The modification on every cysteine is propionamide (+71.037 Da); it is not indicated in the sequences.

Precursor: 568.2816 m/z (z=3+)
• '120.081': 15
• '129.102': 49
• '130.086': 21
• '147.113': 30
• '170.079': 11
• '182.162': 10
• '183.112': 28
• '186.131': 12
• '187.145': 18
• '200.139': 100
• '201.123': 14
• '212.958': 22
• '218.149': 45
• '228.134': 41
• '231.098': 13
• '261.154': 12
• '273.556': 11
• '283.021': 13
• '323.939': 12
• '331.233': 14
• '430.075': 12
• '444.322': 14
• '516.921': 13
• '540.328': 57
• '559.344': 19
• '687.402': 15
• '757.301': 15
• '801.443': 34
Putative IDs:
- NLTEDNSQNQDLIAK 99%
PTMs: none | Elemental formula: C69H115N21O29 | Theoretical neutral mass: 1701.8170 Da | Precursor error: +3.5 ppm | Explained intensity: 61% | Cleavages seen: 7 of 14 | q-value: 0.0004 | Species: Bos taurus | Residues whose order the peaks leave open: N1-L2, T3-Q8, D11-L12
Labelled peaks:
129.10 y1-H2O
130.09 y1-NH3
147.11 y1
200.14 a2
201.12 y2-NH3
218.15 y2
228.13 b2
231.10 internal TE
331.23 y3
559.34 y5
687.40 y6
757.30 b7-NH3
801.44 y7

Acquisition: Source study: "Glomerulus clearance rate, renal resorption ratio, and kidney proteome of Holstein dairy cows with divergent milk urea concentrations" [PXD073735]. The sample analysed here came from Bos taurus. Protein cleavage by trypsin. Tandem mass spectra were obtained on Q Exactive HF.